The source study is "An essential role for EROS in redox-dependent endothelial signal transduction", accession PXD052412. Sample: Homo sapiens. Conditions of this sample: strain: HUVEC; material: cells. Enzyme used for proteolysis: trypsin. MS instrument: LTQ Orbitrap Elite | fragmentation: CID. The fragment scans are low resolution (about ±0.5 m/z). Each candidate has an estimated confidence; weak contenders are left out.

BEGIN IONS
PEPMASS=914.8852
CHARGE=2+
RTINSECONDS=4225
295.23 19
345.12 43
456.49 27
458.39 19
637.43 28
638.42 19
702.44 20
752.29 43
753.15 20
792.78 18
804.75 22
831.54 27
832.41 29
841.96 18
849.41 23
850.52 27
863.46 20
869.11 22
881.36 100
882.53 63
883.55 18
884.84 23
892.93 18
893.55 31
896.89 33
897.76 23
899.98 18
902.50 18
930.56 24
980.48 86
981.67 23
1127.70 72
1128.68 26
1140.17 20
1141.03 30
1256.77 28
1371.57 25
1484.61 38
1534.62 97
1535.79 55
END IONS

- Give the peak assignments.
  345.12: y3 +PTK
637.43: y5 +YE
752.29: y6 +D
881.36: y7 +E
980.48: y8 +V
1127.70: y9 +F
1256.77: y10 +E
1371.57: y11 +D
1534.62: y12 +Y
295.23: b2 +FM(+15.99)
458.39: b3 +Y
702.44: b5 +DE
849.41: b6 +F
1484.61: b11
863.46: y7-H2O
930.56: b7-H2O
832.41: y13-H2O++ or b6-NH3
753.15: y6 M+1
882.53: y7 M+1
981.67: y8 M+1
1128.68: y9 M+1
1535.79: y12 M+1

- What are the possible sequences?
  {"FM(+15.99)YDEFVEDYEPTK": 0.99}

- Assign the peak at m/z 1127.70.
  The m/z 1127.70 peak is y9, meaning the last 9 residues (FVEDYEPTK), charge 1+.

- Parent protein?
  Ras-related protein Ral-A (RALA, P11233), residues 34 to 47 (other genes whose proteins hold it: 1).